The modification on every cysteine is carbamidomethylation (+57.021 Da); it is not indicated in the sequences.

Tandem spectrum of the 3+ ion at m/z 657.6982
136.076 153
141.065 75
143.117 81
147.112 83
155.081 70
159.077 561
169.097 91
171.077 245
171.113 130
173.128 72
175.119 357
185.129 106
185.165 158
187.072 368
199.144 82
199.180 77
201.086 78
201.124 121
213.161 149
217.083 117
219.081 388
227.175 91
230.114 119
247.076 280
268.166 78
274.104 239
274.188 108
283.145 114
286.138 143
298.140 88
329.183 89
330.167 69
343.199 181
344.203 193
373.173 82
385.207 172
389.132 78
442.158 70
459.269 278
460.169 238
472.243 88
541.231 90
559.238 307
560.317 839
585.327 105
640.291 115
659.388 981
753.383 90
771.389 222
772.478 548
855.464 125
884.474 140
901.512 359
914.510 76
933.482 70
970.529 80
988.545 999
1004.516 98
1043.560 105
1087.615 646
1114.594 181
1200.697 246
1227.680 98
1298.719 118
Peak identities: 988.545 (y9); 659.388 (y6); 560.317 (y5); 1087.615 (y10); 159.077 (a2); 187.072 (b2); 901.512 (y8); 175.119 (y1); 559.238 (b6); 459.269 (y4); 1200.697 (y11); 274.104 (b3); 460.169 (b5); 771.389 (b8); 385.207 (int. DAVV); 185.165 (int. VL-CO); 213.161 (int. VL); 286.138 (int. DAV); 884.474 (b9); 171.113 (int. AV); 201.124 (int. VT); 217.083 (int. SE); 640.291 (b7-H2O); 274.188 (y2); 227.175 (int. LI); 753.383 (b8-H2O); 541.231 (b6-H2O); 373.173 (int. SDAV); 199.144 (int. VV); 143.117 (int. AV-CO); 970.529 (y9-H2O); 389.132 (b4); 199.180 (int. LI-CO); 173.128 (int. VT-CO); 442.158 (b5-H2O); 330.167 (int. SEL)
Peptide call: DASDAVVLIVSELVTNAVR
Confidence: 99%
Runners-up: n/a
Share of listed intensity explained: 69%; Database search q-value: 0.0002; Organism: Streptomyces rimosus; Measured neutral mass: 1970.073 Da; Order not fixed by the main ion series: D1-A2, V7-L8, E12-L13, N16-A17

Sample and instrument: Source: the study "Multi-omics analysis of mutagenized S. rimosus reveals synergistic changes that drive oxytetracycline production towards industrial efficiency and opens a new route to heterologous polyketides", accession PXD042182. The sample was prepared from Streptomyces rimosus subsp. rimosus. Sample details: material: cells. Cleaved with trypsin. Spectra from Q Exactive HF. Fragment m/z values are singly charged equivalents where a charge could be assigned, and as recorded otherwise.